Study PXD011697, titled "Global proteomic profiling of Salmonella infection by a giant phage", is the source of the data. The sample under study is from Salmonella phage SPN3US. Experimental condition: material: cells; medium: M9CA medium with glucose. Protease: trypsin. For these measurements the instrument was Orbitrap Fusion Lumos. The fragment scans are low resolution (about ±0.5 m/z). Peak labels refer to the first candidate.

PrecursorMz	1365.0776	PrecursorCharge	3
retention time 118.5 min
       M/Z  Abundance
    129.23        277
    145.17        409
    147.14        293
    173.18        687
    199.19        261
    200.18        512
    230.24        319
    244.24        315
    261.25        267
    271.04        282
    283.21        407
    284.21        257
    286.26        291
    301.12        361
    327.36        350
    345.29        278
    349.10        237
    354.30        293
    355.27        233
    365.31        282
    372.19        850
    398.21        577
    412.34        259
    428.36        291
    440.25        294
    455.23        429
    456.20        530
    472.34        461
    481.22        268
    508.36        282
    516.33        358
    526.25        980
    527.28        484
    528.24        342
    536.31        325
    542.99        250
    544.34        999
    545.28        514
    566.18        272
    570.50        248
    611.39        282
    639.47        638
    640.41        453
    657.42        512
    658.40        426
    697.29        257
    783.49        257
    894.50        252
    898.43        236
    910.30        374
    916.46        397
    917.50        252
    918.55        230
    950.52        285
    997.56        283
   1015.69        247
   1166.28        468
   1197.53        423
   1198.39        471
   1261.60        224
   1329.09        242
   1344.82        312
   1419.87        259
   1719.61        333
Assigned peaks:
147.14 → y1 +K
365.31 → y3 +M[Oxidation]A
536.31 → y5 +GN
1197.53 → y22++
1261.60 → y23++ +K
173.18 → b2 +TA
244.24 → b3 +A
372.19 → b4 +Q
544.34 → b6 +TA
657.42 → b7 +L
916.46 → b10 +GSD
1015.69 → b11 +V
508.36 → b11++
129.23 → y1-H2O
200.18 → y2-H2O
354.30 → b4-H2O
783.49 → b9-H2O
898.43 → b10-H2O
997.56 → b11-H2O
145.17 → a2
917.50 → b10 M+1
Matches:
- TAAQTALGSDVEIDVTKPANVILTSLRPLILEQVGNM[Oxidation]AK [highly likely]
Bonds covered: 12 of 38; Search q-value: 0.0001; Observed mass: 4092.211 Da